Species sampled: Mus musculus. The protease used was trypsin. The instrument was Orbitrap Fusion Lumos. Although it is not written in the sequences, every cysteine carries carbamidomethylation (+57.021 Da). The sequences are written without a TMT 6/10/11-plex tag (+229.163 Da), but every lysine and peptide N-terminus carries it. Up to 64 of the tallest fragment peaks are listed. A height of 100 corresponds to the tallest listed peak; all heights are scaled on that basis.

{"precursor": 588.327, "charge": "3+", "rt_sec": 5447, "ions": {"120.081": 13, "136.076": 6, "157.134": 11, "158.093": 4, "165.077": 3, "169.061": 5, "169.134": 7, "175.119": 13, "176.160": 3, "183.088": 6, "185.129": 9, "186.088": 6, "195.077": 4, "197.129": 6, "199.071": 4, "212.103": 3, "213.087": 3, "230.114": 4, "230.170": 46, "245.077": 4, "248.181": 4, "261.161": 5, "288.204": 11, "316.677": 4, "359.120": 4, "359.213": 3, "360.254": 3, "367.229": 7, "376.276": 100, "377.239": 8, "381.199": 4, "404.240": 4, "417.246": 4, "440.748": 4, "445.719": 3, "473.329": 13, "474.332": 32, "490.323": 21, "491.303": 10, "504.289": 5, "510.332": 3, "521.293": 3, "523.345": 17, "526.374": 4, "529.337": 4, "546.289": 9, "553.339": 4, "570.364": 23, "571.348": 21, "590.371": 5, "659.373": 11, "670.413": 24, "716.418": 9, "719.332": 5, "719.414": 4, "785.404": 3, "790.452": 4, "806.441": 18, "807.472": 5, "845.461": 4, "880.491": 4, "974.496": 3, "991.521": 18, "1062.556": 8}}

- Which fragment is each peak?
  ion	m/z
F immonium	120.081
intact tag	230.170
y1	376.276
b1	377.239
b2	490.323
y2	491.303
y3	590.371
b4	716.418
y4	719.414
y5	790.452
b5	845.461

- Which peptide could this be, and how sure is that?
  * FLPEEQAEVDK - 99%

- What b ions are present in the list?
  b1, b2, b4 and b5.

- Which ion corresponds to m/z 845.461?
  Ion b5 is the peak at m/z 845.461: the first 5 residues (FLPEE), charge 1+.

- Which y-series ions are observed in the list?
  y1, y2, y3, y4 and y5.

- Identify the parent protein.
  MTOR-associated protein MEAK7 (Meak7, Q8K0P3), residues 16 to 26.